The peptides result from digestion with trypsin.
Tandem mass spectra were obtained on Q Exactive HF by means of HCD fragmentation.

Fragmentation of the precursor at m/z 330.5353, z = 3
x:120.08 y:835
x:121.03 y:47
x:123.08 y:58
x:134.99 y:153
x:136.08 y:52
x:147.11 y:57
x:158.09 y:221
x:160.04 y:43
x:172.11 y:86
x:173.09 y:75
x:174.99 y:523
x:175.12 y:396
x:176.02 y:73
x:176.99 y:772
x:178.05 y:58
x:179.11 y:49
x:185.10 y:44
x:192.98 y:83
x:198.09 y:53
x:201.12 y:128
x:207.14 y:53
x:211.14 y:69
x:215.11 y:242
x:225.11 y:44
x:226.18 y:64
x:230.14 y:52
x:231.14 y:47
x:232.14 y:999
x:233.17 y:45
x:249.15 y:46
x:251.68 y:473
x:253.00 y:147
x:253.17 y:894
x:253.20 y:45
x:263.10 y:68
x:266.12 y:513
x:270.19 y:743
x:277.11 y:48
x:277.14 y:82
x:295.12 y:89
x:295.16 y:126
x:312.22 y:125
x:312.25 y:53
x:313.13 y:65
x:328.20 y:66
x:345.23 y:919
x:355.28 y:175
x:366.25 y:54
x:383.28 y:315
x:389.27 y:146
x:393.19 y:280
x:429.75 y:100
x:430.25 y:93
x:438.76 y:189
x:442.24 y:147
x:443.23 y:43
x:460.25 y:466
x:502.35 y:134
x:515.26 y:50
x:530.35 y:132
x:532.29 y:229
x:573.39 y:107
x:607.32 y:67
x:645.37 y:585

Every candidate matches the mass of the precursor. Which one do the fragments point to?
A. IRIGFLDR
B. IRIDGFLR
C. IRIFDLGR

Selected: C, IRIFDLGR.

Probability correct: 99%
Labelled peaks:
F immonium	120.08
y_1-NH3	158.09
y_1	175.12
y_2-NH3	215.11
y_2	232.14
b_2-NH3	253.17
internal FD	263.10
b_2	270.19
y_5-H2O^2+	295.16
y_3-NH3	328.20
y_3	345.23
a_3	355.28
b_3-NH3	366.25
b_3	383.28
y_7-H2O^2+	429.75
y_7^2+	438.76
y_4-H2O	442.24
y_4-NH3	443.23
y_4	460.25
a_4	502.35
b_4	530.35
internal RIFD	532.29
y_5	607.32
b_5	645.37